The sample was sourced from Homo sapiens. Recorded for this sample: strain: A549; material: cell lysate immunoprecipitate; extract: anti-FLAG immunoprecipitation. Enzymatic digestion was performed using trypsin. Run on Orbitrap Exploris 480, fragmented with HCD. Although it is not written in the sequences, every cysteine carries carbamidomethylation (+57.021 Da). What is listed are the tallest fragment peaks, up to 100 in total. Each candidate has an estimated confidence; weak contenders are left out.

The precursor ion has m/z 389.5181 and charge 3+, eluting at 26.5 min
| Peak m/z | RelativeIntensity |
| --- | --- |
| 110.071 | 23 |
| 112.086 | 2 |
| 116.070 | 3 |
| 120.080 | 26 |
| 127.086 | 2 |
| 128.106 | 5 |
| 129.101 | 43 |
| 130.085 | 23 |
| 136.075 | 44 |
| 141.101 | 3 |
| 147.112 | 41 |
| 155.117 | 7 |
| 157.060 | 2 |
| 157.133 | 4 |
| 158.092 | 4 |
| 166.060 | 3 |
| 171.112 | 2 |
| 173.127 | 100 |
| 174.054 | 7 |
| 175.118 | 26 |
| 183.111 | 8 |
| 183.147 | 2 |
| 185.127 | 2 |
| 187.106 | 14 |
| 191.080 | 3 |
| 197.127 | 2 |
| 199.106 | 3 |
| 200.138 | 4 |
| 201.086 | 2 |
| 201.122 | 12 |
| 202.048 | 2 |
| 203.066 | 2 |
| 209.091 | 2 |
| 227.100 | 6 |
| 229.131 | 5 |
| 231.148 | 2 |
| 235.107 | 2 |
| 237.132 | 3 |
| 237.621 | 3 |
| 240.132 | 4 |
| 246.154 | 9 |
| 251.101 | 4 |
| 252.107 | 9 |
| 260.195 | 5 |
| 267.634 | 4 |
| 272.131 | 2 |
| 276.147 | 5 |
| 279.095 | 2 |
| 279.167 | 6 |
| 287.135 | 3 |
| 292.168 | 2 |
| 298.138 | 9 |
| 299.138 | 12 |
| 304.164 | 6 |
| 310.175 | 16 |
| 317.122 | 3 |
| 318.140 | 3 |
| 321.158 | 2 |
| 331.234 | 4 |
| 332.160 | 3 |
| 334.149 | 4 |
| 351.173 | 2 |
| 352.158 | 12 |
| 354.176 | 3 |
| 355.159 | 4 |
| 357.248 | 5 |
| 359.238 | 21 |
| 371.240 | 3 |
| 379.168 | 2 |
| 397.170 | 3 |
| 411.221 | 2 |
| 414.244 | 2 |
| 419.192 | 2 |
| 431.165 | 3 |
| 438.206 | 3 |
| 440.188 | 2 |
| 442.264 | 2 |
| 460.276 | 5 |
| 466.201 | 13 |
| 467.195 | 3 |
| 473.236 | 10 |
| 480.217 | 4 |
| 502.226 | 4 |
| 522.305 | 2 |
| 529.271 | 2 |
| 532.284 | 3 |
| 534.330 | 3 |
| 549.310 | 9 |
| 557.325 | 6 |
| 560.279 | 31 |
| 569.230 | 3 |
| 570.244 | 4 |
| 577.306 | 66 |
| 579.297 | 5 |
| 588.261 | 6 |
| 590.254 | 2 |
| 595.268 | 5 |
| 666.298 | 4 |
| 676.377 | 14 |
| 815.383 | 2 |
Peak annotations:
147.11: y1
310.18: y2
473.24: y3
588.26: y4
351.17: y5²⁺
815.38: y6
352.16: b3
466.20: b4
129.10: y1-H2O
130.09: y1-NH3
570.24: y4-H2O
334.15: b3-H2O
187.11: a2
438.21: a4
480.22: HNLD internal
110.07: imm(H)
136.08: imm(Y)
Peptide call: DVHNLDYYK
How sure: 99%
Mods: none; Elemental formula: C53H75N13O17; Error: -6.8 ppm; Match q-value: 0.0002; From protein: Fibroblast growth factor receptor 3 (FGFR3, P22607); Location: 641-649; Protein's organism: Homo sapiens; Neutral mass: 1165.532 Da; Residues the ladder does not order: D1-H3